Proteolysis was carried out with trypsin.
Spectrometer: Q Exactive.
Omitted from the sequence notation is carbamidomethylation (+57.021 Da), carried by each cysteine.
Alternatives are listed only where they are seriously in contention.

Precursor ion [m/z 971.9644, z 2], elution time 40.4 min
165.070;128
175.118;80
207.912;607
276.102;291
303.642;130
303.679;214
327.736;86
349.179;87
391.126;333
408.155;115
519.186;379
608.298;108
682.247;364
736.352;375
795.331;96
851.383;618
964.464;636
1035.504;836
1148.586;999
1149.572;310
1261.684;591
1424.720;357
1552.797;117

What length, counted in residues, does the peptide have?
Residues: 17.

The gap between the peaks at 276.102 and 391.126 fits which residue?
Gap: 115.024 | Match: aspartate (D) | Residue mass: 115.027

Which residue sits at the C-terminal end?
Residue: arginine (R).

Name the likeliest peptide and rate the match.
M[Oxidation]QDQYILALDQGTTSSR - 0.99

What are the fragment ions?
175.118 y1 +R
349.179 y3 +SS
608.298 y6 +GTT
736.352 y7 +Q
851.383 y8 +D
964.464 y9 +L
1035.504 y10 +A
1148.586 y11 +L
1261.684 y12 +I
1424.720 y13 +Y
1552.797 y14 +Q
276.102 b2 +M[Oxidation]Q
391.126 b3 +D
519.186 b4 +Q
682.247 b5 +Y
795.331 b6 +I

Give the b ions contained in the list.
b2, b3, b4, b5 and b6.